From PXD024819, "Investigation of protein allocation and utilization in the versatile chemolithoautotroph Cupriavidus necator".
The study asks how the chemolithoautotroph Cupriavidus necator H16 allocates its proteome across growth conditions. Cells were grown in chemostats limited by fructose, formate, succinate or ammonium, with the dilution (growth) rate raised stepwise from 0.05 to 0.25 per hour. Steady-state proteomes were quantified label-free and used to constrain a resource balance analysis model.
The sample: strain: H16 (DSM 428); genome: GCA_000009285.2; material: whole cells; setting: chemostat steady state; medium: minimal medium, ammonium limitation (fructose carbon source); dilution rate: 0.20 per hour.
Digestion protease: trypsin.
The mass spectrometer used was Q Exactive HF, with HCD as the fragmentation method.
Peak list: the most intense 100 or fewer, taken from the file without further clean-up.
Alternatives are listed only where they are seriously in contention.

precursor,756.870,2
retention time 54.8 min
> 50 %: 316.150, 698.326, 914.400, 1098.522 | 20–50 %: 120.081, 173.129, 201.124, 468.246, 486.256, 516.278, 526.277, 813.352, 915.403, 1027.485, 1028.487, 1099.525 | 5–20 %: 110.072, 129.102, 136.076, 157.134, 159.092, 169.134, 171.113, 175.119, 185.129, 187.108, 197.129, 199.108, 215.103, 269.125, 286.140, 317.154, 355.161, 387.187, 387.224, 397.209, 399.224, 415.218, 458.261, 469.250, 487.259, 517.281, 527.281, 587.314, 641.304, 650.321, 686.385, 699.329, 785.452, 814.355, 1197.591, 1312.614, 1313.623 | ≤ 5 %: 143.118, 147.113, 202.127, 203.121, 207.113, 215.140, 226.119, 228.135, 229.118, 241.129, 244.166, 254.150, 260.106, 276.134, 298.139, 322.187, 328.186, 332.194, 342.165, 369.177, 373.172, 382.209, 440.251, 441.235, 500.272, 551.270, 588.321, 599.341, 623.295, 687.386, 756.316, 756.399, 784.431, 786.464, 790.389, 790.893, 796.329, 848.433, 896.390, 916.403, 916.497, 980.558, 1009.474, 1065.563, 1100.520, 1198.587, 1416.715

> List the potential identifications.
* SLDVAITN[Deamidated]GN[Deamidated]GFFR, probability 0.99

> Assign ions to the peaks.
120.081 (imm(F)), 143.118 (VA-CO internal), 157.134 (AI-CO internal), 171.113 (VA internal), 173.129 (a_2), 175.119 (y_1), 185.129 (AI internal), 187.108 (DV-CO internal), 197.129 (IT-H2O internal), 201.124 (b_2), 202.127 (b_2 iso1), 215.103 (DV internal), 215.140 (IT internal), 229.118 (LD internal), 286.140 (DVA internal), 298.139 (b_3-H2O), 316.150 (b_3), 317.154 (b_3 iso1), 322.187 (y_2), 328.186 (LDV internal), 387.187 (ITN[Deamidated]G internal), 387.224 (a_4), 397.209 (b_4-H2O), 399.224 (LDVA internal), 415.218 (b_4), 458.261 (a_5), 468.246 (b_5-H2O), 469.250 (b_5-H2O iso1), 486.256 (b_5), 487.259 (b_5 iso1), 526.277 (y_4), 527.281 (y_4 iso1), 599.341 (b_6), 641.304 (y_5), 698.326 (y_6), 699.329 (y_6 iso1), 796.329 (y_7-NH3), 813.352 (y_7), 814.355 (y_7 iso1), 896.390 (y_8-H2O), 914.400 (y_8), 915.403 (y_8 iso1), 916.403 (y_8 iso2), 1009.474 (y_9-H2O), 1027.485 (y_9), 1028.487 (y_9 iso1), 1098.522 (y_10), 1099.525 (y_10 iso1), 1100.520 (y_10 iso2), 1197.591 (y_11), 1198.587 (y_11 iso1), 1312.614 (y_12), 1313.623 (y_12 iso1)

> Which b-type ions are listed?
b2, b3, b4, b5 and b6.

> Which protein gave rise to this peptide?
Flagellar hook protein FlgE (flgE, Q0K4K9), residues 72 to 85.

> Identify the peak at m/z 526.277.
m/z 526.277 corresponds to y_4, i.e. the last 4 residues (GFFR), charge 1+.